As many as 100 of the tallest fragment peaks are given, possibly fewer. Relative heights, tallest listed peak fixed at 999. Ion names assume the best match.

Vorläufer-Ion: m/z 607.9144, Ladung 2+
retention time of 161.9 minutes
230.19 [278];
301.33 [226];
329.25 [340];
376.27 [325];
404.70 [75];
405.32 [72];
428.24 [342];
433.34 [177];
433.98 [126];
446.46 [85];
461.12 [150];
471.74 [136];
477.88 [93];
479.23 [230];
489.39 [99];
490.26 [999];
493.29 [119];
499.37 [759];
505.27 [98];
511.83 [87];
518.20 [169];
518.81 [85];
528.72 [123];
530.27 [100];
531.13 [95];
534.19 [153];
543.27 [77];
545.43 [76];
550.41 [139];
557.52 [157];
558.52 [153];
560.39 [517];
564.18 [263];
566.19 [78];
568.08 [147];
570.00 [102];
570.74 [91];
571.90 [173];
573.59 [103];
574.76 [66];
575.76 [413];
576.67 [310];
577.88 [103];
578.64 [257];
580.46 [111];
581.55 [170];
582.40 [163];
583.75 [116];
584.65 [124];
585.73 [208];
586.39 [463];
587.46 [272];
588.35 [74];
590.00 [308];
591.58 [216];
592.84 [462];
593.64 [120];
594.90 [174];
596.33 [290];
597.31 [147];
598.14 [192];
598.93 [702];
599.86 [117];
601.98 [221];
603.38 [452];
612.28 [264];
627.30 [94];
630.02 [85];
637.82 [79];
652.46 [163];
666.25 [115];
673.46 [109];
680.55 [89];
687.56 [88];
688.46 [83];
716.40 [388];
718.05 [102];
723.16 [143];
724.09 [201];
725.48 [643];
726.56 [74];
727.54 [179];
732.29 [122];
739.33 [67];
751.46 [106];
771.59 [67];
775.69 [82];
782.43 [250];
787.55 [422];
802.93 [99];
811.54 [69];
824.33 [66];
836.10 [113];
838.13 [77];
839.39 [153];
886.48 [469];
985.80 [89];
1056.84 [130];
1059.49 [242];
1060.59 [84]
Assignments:
  376.27 y1
  433.34 y2
  490.26 y3
  603.38 y4
  716.40 y5
  787.55 y6
  886.48 y7
  329.25 b1
  428.24 b2
  499.37 b3
  612.28 b4
  725.48 b5
  782.43 b6
  811.54 a7
  598.93 parent-H2O(2+)
  726.56 b5 iso1
Candidate sequences:
1. [TMT6plex]-VVALLGGK[TMT6plex] - 99%
Mass error: -1.8 ppm; Intensity explained: 34%; Backbone bonds with an ion: 7 of 7; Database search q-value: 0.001; Neutral mass: 1213.814 Da

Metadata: Enzymatic digestion was performed using trypsin. Instrument = Orbitrap Fusion Lumos; fragmentation = CID. MS2 resolution: low (0.5 m/z tolerance).